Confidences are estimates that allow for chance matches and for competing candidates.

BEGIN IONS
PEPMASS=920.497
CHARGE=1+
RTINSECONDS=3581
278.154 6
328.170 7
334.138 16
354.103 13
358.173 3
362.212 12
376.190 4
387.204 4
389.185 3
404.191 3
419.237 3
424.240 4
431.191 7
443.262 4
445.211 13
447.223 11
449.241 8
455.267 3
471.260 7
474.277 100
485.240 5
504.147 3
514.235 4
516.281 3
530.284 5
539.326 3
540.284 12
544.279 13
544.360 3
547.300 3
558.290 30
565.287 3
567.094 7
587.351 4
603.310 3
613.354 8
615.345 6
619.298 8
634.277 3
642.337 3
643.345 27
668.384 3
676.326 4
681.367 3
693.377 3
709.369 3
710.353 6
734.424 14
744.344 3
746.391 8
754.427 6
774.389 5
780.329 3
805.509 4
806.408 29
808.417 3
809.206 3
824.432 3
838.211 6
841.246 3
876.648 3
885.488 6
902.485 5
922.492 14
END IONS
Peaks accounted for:
mz,ion
278.154,y2+
328.170,int PVM
334.138,b3+
376.190,int DFL
447.223,b4+
474.277,y4+
516.281,a5+
544.279,b5+
587.351,y5+
615.345,a6+
643.345,b6+
734.424,y6+
746.391,a7+
774.389,b7+
902.485,parent-H2O+
Match: ADFLPVMK, 99%
Mods: none
Monoisotopic mass: 919.4837 Da
Share of listed intensity explained: 44%
Species: Homo sapiens
Measured neutral mass: 919.490 Da
Residues the ladder does not order: A1-D2

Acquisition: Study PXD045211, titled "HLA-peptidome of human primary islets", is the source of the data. The specimen is from Homo sapiens. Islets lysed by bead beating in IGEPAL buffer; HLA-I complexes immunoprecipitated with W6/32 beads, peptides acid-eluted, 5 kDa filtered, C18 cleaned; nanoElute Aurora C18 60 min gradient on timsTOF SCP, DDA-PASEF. Experimental condition: material: pancreatic islets; clinical group: non-diabetic donor; treatment: none (untreated); extract: HLA class I-bound peptides (W6/32 immunoprecipitation). The peptides went into the measurement without being digested by a protease. Instrument: timsTOF SCP.